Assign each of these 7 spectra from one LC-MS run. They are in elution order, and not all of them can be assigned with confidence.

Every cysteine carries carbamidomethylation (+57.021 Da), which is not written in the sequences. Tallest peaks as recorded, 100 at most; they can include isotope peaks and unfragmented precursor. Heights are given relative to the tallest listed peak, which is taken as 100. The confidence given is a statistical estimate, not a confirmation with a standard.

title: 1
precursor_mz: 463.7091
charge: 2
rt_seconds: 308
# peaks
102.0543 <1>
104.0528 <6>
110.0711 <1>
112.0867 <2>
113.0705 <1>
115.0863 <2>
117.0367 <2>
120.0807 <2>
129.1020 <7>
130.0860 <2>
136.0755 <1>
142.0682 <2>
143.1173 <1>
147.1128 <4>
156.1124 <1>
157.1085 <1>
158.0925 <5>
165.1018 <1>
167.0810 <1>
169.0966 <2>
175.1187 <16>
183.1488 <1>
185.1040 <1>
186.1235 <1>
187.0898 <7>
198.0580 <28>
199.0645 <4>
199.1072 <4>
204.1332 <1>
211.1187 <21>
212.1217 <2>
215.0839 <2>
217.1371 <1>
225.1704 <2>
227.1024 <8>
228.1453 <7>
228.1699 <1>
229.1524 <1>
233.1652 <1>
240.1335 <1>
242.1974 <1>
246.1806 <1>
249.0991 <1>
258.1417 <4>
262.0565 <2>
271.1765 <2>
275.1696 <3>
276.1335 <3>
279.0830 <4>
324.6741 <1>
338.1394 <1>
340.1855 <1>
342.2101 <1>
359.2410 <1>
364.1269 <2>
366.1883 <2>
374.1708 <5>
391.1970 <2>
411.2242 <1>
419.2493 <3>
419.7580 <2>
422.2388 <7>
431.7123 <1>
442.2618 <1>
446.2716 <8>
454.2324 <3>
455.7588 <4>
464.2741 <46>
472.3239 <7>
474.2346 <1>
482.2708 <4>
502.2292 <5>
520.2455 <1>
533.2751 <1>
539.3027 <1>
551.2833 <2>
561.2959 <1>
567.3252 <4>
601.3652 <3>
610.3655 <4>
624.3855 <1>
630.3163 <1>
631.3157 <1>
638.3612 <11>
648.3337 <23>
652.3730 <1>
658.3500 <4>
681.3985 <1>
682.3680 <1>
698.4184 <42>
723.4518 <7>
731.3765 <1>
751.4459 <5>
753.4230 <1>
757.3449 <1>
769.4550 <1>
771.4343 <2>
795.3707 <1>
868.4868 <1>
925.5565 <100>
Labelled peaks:
y5	648.3337
y3	422.2388
y1-H2O	129.1020
Imm-M	104.0528
b2	279.0830
y1	147.1128
y2-NH3	258.1417
y2	275.1696
y4	551.2833
y1-NH3	130.0860
b2-CH4SO	215.0839
Imm-F	120.0807
precursor-CH4SO 2+	431.7123
y4-H2O	533.2751
y5 2+	324.6741
Imm-E	102.0543
Ranking:
1. M(+15.99)MPEFQK (low)
2. MM(+15.99)PEFQK (low)
Observed mass: 925.404 Da

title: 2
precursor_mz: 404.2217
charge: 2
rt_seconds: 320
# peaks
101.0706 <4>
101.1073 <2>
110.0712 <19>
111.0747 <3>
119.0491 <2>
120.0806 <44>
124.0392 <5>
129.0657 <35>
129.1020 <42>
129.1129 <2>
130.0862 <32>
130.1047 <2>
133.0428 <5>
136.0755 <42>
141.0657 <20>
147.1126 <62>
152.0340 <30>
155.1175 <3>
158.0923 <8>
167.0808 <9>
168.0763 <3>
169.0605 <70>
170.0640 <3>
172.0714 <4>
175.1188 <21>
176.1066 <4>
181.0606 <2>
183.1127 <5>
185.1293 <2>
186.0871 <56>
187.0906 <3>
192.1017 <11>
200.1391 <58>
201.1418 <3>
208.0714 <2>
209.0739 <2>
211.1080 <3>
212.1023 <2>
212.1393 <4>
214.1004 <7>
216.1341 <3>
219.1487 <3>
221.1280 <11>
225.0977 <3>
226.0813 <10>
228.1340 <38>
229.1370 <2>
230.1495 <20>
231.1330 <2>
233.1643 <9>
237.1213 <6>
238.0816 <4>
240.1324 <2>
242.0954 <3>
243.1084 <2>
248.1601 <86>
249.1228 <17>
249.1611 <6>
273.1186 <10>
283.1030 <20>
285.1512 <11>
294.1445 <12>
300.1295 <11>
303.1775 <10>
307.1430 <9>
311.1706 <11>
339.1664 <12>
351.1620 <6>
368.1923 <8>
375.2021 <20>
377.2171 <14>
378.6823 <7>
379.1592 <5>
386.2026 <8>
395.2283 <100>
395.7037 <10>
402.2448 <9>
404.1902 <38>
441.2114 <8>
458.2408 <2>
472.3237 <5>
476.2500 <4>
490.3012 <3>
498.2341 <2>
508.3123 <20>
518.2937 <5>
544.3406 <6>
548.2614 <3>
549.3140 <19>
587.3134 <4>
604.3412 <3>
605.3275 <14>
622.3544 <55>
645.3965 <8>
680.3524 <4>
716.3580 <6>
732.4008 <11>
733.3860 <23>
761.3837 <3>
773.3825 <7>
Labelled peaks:
y3	395.2283
y2	248.1601
b2-NH3	169.0605
y1	147.1126
NI-CO internal	200.1391
b2	186.0871
y5	622.3544
Imm-F	120.0806
y1-H2O	129.1020
NI internal	228.1340
y1-NH3	130.0862
y6-NH3	733.3860
y4	508.3123
NIF internal	375.2021
b3-NH3	283.1030
y2-H2O	230.1495
FT internal	249.1228
y3-H2O	377.2171
y5-NH3	605.3275
b3	300.1295
FT-CO internal	221.1280
y6-H2O	732.4008
precursor-NH3 2+	395.7037
a2	158.0923
y2 13C	249.1611
Imm-Q	101.0706
NIFT internal	476.2500
y4-H2O	490.3012
b2-NH3 13C	170.0640
y5-H2O	604.3412
NI-CO internal 13C	201.1418
b2 13C	187.0906
b2-H2O	168.0763
NI internal 13C	229.1370
Imm-K	101.1073
y1-H2O 13C	130.1047
QN internal	243.1084
y2-NH3	231.1330
Ranking:
1. GQNIFTK (fairly high)
Molecular formula: C36H58N10O11
Theoretical neutral mass: 806.4287 Da
Mass error: +0.2 ppm
Observed mass: 806.429 Da

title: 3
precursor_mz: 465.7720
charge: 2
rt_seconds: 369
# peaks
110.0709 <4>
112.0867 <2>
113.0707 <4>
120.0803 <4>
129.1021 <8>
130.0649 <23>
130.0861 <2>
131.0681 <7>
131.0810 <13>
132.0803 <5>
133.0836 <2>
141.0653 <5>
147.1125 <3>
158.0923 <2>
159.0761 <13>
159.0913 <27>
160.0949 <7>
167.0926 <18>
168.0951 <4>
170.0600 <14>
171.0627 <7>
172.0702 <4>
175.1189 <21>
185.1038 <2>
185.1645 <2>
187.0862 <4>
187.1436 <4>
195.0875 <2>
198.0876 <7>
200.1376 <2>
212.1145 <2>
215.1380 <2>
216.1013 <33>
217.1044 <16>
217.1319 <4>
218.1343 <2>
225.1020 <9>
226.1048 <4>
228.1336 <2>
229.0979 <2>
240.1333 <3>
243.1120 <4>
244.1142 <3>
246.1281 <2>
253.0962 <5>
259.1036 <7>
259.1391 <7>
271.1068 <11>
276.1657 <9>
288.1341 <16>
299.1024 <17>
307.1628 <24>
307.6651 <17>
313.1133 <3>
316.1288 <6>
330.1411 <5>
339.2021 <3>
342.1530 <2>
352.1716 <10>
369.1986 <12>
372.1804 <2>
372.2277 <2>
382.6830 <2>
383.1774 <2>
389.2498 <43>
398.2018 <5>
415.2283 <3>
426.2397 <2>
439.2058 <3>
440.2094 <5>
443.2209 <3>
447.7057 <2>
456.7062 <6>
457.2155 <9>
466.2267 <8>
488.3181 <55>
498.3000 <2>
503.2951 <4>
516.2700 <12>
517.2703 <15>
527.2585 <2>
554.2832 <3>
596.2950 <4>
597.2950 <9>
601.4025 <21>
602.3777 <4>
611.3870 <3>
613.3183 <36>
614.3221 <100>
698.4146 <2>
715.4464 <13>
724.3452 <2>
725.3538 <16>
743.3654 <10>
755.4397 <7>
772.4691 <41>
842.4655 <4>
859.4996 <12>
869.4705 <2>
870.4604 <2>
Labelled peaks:
y4	488.3181
y3	389.2498
y7	772.4691
y1	175.1189
y5	601.4025
a2	131.0810
b2	159.0761
y6	715.4464
y8	859.4996
y2	276.1657
b3-H2O	198.0876
y2-NH3	259.1391
SGN internal	259.1036
y7-NH3	755.4397
b4	330.1411
b2-H2O	141.0653
y8-NH3	842.4655
a5	415.2283
b4-NH3	313.1133
b5	443.2209
y6-NH3	698.4146
y1-NH3	158.0923
y3-NH3	372.2277
Imm-R-NH3	112.0867
Ranking:
1. ASGNLVITR (high)
Molecular formula: C39H71N13O13
Theoretical neutral mass: 929.5294 Da
Mass error: +0.0 ppm
Observed mass: 929.529 Da

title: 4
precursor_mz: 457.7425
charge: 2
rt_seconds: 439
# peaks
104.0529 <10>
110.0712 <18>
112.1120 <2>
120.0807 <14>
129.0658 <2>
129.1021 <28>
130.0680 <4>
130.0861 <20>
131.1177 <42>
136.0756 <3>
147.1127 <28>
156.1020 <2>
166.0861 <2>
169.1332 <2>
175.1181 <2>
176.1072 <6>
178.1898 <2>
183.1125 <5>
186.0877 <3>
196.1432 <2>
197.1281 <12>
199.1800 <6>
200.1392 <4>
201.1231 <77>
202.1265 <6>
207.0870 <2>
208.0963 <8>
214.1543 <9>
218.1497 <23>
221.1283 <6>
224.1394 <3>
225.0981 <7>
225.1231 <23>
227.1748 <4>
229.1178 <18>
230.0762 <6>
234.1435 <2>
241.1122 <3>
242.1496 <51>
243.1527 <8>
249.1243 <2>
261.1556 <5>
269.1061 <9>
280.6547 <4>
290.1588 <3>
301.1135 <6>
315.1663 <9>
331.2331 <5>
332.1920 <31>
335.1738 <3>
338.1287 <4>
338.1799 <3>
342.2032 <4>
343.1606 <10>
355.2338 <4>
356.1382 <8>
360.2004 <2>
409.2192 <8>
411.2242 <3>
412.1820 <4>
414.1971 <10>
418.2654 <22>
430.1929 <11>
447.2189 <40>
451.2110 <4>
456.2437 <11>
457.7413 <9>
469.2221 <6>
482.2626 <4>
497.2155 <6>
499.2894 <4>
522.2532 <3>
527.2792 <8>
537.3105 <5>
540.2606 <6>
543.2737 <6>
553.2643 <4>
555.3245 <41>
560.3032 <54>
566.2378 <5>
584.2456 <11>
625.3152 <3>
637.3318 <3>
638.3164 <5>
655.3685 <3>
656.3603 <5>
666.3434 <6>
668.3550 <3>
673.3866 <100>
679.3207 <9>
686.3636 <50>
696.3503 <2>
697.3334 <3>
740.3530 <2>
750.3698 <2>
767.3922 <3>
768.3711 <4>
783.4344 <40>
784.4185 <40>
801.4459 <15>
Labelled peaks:
a2	201.1231
y6	686.3636
y5	555.3245
y1	147.1127
y1-H2O	129.1021
y2	218.1497
y4	418.2654
y1-NH3	130.0861
Imm-H	110.0712
b2	229.1178
b5	584.2456
Imm-M	104.0529
b6-H2O	679.3207
precursor 2+	457.7413
MHS internal	356.1382
HSLA internal	409.2192
b4	497.2155
a2 13C	202.1265
a4	469.2221
y5-H2O	537.3105
y3	331.2331
b5-H2O	566.2378
y2-H2O	200.1392
MHS-H2O internal	338.1287
b7	768.3711
y6-NH3 2+	335.1738
HSL internal	338.1799
y6-H2O	668.3550
b6	697.3334
Ranking:
1. DLMHSLAK (high)
Molecular formula: C39H67N11O12S
Theoretical neutral mass: 913.4691 Da
Mass error: +1.4 ppm
Observed mass: 913.470 Da

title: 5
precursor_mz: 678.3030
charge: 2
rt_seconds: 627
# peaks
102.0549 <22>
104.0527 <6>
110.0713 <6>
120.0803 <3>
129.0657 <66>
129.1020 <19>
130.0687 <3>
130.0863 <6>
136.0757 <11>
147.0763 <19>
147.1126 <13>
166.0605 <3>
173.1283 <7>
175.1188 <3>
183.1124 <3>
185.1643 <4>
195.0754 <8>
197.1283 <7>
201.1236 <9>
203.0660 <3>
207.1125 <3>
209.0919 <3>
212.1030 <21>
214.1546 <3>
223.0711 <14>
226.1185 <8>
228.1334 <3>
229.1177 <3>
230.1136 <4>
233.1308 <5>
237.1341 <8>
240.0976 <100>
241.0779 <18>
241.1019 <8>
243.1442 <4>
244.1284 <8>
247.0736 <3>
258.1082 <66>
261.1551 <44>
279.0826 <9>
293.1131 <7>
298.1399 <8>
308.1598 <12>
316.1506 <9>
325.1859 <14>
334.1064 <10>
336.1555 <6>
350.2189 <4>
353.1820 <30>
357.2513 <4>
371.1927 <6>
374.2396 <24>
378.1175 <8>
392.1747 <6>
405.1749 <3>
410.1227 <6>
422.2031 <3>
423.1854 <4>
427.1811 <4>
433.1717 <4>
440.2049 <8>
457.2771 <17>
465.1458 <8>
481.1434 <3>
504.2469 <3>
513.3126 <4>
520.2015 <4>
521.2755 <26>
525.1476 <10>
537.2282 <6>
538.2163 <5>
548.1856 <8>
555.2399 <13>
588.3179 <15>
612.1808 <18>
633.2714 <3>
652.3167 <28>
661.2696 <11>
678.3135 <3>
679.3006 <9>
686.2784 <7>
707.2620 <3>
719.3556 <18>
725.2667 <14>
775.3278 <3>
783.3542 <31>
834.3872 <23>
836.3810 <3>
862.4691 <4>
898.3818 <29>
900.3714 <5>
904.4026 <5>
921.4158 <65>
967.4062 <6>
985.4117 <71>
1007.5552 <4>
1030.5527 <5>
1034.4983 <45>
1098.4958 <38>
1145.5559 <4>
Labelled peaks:
b2-H2O	240.0976
y8	985.4117
b2	258.1082
y8-CH4SO	921.4158
y9-CH4SO	1034.4983
y2	261.1551
y9	1098.4958
y6	783.3542
b3-H2O	353.1820
y7	898.3818
y5	652.3167
y4	521.2755
y3	374.2396
y7-CH4SO	834.3872
a1	102.0549
y1-H2O	129.1020
y6-CH4SO	719.3556
y4-CH4SO	457.2771
y5-CH4SO	588.3179
b5-H2O	555.2399
y1	147.1126
SDM internal	334.1064
DMMM(+15.99) internal	525.1476
LS internal	201.1236
LSD internal	316.1506
MM(+15.99) internal	279.0826
b2-H2O 13C	241.1019
DMM internal	378.1175
y2-NH3	244.1284
SDMM internal	465.1458
LSD-H2O internal	298.1399
b6-H2O	686.2784
LS-CO internal	173.1283
MMM(+15.99) internal	410.1227
y1-NH3	130.0863
y8-H2O	967.4062
b3	371.1927
Imm-M	104.0527
y2-H2O	243.1442
a2	230.1136
y4-NH3	504.2469
SD internal	203.0660
DM internal	247.0736
LS-H2O internal	183.1124
IN internal	228.1334
Ranking:
1. EQLSDMMM(+15.99)INK (low)
2. EQLSDMMM(+15.99)LNK (low)
Observed mass: 1354.591 Da

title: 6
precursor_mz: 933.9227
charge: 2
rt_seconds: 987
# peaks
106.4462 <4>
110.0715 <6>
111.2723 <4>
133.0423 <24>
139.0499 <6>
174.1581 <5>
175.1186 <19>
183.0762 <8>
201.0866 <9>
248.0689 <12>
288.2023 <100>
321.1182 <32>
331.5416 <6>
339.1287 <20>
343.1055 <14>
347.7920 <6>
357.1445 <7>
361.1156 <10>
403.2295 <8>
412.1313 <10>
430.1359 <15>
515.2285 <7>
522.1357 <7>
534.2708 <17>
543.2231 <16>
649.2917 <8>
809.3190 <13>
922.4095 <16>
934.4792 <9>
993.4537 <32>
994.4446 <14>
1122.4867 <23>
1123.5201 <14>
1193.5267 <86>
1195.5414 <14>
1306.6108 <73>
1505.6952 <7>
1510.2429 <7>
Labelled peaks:
y2	288.2023
y10	1193.5267
y11	1306.6108
y8	993.4537
Imm-C(cam)	133.0423
y9	1122.4867
y1	175.1186
y4	534.2708
b5-H2O	543.2231
y7	922.4095
b4-H2O	430.1359
b3-H2O	343.1055
y6	809.3190
CS internal	248.0689
b3	361.1156
b2	201.0866
y3	403.2295
y5	649.2917
b2-H2O	183.0762
Ranking:
1. EACSILAEALCDMDIR (high)
Molecular formula: C75H127N21O28S3
Theoretical neutral mass: 1865.8322 Da
Mass error: -0.7 ppm
Observed mass: 1865.831 Da

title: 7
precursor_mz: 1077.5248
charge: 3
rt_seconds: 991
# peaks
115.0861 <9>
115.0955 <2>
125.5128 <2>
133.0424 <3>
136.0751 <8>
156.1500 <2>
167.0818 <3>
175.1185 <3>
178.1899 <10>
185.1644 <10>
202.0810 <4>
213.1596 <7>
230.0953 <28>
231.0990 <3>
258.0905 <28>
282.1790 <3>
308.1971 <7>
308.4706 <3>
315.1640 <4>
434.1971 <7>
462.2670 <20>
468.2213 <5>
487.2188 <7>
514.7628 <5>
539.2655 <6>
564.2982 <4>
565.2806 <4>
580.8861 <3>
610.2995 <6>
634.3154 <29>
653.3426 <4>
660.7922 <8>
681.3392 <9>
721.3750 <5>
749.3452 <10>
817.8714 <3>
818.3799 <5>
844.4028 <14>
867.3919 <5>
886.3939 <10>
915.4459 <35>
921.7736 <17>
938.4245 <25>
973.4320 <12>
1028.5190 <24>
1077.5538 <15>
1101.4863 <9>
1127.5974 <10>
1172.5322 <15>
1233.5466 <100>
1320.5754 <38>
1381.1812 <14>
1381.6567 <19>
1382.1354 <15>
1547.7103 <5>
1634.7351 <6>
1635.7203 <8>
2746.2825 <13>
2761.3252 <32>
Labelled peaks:
y11	1233.5466
y12	1320.5754
y17-NH3 2+	915.4459
y26	2761.3252
y6	634.3154
PC internal	258.0905
PC-CO internal	230.0953
y4	462.2670
y26 2+	1381.1812
y9	973.4320
a2	185.1644
y8	886.3939
y7	749.3452
Imm-Y	136.0751
y12 2+	660.7922
y9 2+	487.2188
PPI internal	308.1971
b2	213.1596
y15	1634.7351
PPICAA internal	610.2995
PPICA internal	539.2655
y15 2+ 13C	818.3799
y14	1547.7103
PCPPI internal	565.2806
SN internal	202.0810
SNL internal	315.1640
y15 2+	817.8714
PC-CO internal 13C	231.0990
y1	175.1185
Imm-C(cam)	133.0424
Ranking:
1. LVPCPPICAAAYALVSNLSPYSHDGDSLSR (fairly high)
Molecular formula: C141H220N38O45S2
Theoretical neutral mass: 3229.5536 Da
Mass error: -0.3 ppm
Observed mass: 3229.553 Da

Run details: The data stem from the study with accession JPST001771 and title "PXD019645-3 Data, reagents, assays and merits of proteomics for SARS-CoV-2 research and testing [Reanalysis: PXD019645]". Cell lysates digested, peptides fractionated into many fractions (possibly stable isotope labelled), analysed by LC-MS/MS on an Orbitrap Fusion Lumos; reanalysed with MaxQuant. Peptides were generated by digestion with trypsin. Spectra were acquired on Orbitrap Fusion Lumos.